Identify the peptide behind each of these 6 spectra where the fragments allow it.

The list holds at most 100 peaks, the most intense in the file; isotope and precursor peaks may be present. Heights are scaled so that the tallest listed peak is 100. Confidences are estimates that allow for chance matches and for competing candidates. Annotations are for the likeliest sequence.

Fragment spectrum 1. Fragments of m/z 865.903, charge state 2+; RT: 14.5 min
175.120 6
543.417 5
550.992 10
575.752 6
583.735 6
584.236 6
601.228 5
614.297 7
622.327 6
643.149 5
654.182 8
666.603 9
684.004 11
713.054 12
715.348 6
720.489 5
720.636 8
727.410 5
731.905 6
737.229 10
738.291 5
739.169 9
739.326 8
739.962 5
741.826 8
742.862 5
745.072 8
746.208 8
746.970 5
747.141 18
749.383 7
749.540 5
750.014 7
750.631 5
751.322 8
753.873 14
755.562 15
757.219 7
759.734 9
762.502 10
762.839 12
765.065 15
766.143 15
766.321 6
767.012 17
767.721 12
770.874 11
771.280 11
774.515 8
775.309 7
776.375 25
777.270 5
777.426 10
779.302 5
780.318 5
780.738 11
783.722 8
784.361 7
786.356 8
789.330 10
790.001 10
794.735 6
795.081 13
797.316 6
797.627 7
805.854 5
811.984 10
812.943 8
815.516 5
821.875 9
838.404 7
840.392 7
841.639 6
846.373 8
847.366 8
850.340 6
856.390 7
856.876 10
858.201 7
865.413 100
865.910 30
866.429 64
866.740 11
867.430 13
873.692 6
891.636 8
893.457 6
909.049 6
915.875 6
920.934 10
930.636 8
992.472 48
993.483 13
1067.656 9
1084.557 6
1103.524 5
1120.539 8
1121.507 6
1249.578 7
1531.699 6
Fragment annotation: 622.327 [y6]; 739.326 [b7]; 821.875 [y16-NH3++]; 838.404 [y8]; 865.910 [parent++]; 992.472 [y10]; 993.483 [y10 isotope]; 1103.524 [y11-NH3]; 1120.539 [y11]; 1249.578 [y12]; 1531.699 [y15]
Top hit: AQGPQQ(+0.98)QPGSEGPSYAK (confidence 45%) or AQGPQQQ(+0.98)PGSEGPSYAK (confidence 20%) or another sequence or form (confidence 35%)

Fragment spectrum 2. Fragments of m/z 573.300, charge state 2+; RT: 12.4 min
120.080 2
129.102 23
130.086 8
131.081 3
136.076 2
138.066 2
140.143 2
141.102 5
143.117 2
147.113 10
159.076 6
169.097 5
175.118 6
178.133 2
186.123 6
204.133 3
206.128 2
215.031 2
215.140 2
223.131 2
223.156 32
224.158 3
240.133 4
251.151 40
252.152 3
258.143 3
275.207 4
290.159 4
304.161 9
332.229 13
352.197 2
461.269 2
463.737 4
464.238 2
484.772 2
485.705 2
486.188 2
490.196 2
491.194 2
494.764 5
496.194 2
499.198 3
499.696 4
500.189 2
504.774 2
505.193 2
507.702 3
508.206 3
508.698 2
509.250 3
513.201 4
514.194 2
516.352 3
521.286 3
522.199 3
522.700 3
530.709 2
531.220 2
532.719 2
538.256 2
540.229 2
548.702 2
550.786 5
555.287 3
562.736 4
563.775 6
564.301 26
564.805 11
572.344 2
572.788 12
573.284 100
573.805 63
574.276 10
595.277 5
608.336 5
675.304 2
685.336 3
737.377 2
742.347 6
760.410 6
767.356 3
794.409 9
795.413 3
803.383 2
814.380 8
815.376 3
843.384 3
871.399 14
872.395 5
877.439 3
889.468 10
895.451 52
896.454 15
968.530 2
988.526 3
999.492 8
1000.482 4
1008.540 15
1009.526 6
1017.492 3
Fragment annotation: 120.080 [F immonium]; 129.102 [y1-H2O]; 130.086 [y1-NH3]; 131.081 [int(TG-CO)]; 147.113 [y1]; 159.076 [int(TG)]; 215.140 [int(LT)]; 223.156 [a2]; 224.158 [a2 isotope]; 251.151 [b2]; 252.152 [b2 isotope]; 332.229 [y2]; 352.197 [b3]; 461.269 [y3]; 504.774 [y8++]; 538.256 [b5]; 564.301 [parent-H2O++]; 564.805 [parent-H2O++ isotope]; 608.336 [y4]; 685.336 [b6]; 737.377 [y5]; 794.409 [y6]; 795.413 [y6 isotope]; 814.380 [b7]; 815.376 [b7 isotope]; 877.439 [y7-H2O]; 895.451 [y7]; 896.454 [y7 isotope]; 999.492 [b8]; 1008.540 [y8]
Top hit: HLTGEFEK(+57.02)K (confidence 70%) or HLTGEFE(+57.02)KK (confidence 5%) or another sequence or form (confidence 25%)

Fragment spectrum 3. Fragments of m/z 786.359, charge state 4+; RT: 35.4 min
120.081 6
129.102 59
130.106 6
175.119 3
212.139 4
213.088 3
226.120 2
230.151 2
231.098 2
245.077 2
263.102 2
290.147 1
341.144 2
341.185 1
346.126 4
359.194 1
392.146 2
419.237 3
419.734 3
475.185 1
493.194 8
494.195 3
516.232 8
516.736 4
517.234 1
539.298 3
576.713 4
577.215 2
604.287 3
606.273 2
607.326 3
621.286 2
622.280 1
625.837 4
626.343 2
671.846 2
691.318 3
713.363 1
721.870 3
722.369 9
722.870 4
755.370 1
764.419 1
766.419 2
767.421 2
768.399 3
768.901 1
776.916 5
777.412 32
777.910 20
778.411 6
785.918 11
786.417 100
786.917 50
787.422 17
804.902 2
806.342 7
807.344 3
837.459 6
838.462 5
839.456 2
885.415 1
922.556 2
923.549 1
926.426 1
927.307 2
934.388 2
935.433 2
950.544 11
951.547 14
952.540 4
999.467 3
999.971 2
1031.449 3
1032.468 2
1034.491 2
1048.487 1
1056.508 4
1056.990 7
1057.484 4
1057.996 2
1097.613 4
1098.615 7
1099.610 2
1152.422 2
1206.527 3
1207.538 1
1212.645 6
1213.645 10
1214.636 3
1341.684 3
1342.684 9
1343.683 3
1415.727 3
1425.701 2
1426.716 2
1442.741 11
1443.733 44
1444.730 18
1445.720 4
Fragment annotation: 120.081 [F immonium]; 175.119 [y1]; 290.147 [y2]; 516.232 [y8++]; 516.736 [y8++ isotope]; 517.234 [y8++ 2nd isotope]; 604.287 [y4]; 691.318 [y5]; 755.370 [b12++]; 804.902 [b13++]; 806.342 [y6]; 807.344 [y6 isotope]; 926.426 [b15-H2O++]; 934.388 [y7]; 935.433 [b15++]; 999.467 [b16++]; 999.971 [b16++ isotope]; 1031.449 [y8]; 1056.508 [b17++]
Top hit: FSSYHVKTAFFH(+57.02)VC(+57.02)TQNPQDSQWDR (confidence 10%) or FSSYH(+57.02)VKTAFFHVC(+57.02)TQNPQDSQWDR (confidence 10%) or FSSYHVK(+57.02)TAFFHVC(+57.02)TQNPQDSQWDR (confidence 10%) or (+57.02)-FSSYHVKTAFFHVC(+57.02)TQNPQDSQWDR (confidence 5%) or another sequence or form (confidence 65%)

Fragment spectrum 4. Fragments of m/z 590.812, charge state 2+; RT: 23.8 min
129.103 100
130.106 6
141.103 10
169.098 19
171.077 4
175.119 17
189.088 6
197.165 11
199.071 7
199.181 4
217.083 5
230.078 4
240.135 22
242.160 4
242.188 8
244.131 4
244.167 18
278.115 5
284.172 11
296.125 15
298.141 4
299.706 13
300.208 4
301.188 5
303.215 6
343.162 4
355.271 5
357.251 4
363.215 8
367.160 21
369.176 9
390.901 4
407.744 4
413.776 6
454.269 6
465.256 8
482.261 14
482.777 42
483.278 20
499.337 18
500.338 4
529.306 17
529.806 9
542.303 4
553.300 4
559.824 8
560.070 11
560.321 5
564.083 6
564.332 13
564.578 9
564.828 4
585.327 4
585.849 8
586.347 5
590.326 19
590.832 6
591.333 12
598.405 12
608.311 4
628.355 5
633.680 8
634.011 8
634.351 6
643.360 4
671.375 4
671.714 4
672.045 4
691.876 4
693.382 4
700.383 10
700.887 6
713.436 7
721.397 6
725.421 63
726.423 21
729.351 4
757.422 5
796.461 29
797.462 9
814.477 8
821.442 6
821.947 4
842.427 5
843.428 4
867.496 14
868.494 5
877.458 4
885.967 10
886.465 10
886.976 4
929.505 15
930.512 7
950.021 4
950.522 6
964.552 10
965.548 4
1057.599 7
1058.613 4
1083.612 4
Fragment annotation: 129.103 [y1-H2O]; 130.106 [y1-H2O isotope]; 189.088 [a2]; 199.071 [b2-H2O]; 217.083 [b2]; 240.135 [int(PAA)]; 244.167 [y2]; 296.125 [b3-H2O]; 298.141 [int(APE)]; 357.251 [y3]; 363.215 [y7++]; 367.160 [b4-H2O]; 369.176 [int(AAPE)]; 482.261 [int(PEAAL)]; 482.777 [y10++]; 483.278 [y10++ isotope]; 725.421 [y7]; 726.423 [y7 isotope]; 796.461 [y8]; 797.462 [y8 isotope]; 867.496 [y9]; 868.494 [y9 isotope]; 964.552 [y10]; 965.548 [y10 isotope]
Top hit: ESPAAPEAALPK (confidence 99%)

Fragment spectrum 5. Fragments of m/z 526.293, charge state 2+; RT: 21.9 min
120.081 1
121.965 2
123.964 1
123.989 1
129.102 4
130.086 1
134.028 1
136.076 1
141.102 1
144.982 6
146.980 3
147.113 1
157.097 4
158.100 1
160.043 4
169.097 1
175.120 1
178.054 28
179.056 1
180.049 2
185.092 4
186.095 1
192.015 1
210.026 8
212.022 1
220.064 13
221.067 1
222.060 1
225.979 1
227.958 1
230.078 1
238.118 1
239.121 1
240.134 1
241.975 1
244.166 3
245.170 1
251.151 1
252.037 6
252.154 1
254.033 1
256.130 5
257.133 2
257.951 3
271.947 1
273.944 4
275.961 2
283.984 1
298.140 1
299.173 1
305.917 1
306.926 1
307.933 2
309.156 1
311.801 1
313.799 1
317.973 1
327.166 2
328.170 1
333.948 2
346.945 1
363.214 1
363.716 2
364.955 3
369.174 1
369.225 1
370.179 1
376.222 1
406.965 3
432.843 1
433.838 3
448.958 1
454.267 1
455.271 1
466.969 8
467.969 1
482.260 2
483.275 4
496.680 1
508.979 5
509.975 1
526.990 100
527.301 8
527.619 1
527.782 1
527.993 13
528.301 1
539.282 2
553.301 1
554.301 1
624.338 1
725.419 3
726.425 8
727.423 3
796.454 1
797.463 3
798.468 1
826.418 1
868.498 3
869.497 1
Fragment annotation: 129.102 [y1-H2O]; 130.086 [y1-NH3]; 147.113 [y1]; 157.097 [a2]; 158.100 [a2 isotope]; 185.092 [b2]; 186.095 [b2 isotope]; 238.118 [b3-H2O]; 244.166 [y2]; 245.170 [y2 isotope]; 256.130 [b3]; 257.133 [b3 isotope]; 299.173 [a4]; 309.156 [b4-H2O]; 327.166 [b4]; 328.170 [b4 isotope]; 363.214 [y7++]; 725.419 [y7]; 796.454 [y8]
Top hit: SPAAPEAALPK (confidence 90%)

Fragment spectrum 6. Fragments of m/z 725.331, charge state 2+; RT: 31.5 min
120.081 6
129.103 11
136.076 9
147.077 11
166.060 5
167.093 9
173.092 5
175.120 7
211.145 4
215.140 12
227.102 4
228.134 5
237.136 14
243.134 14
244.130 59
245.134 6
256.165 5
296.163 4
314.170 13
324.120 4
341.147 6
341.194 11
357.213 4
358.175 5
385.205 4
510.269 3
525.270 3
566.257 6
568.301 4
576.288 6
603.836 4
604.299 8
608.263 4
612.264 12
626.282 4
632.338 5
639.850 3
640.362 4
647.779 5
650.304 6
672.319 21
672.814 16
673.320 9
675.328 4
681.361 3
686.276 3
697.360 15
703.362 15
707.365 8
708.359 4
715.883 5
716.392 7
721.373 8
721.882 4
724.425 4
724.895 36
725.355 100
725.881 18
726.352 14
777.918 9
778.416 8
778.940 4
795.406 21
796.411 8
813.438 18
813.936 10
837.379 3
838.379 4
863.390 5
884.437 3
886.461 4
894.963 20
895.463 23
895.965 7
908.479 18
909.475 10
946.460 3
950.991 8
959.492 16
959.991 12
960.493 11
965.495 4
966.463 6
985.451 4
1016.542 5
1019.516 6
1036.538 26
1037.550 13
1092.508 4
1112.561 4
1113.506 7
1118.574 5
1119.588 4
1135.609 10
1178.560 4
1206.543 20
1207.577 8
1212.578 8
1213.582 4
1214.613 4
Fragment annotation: 120.081 [F immonium]; 147.077 [y1]; 173.092 [b2]; 227.102 [y2-NH3]; 244.130 [y2]; 245.134 [y2 isotope]; 341.147 [y3-NH3]; 358.175 [y3]; 604.299 [b5]; 703.362 [b6]; 863.390 [b7]; 1092.508 [b9]; 1206.543 [b10]
Top hit: TAFFHVC(+57.02)TQNPQ (confidence 99%)

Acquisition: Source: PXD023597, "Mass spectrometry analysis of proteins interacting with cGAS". The sample analysed here came from Homo sapiens. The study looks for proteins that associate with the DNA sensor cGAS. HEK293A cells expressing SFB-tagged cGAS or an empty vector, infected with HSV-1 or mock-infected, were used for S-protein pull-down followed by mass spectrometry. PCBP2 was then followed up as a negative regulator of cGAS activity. Sample conditions: strain: HEK293A; material: cell lysate immunoprecipitate; extract: S-protein agarose pull-down, SDS-PAGE gel slices, trypsin digest. Enzyme used for proteolysis: trypsin. How were the spectra acquired? On LTQ Orbitrap Elite, using HCD.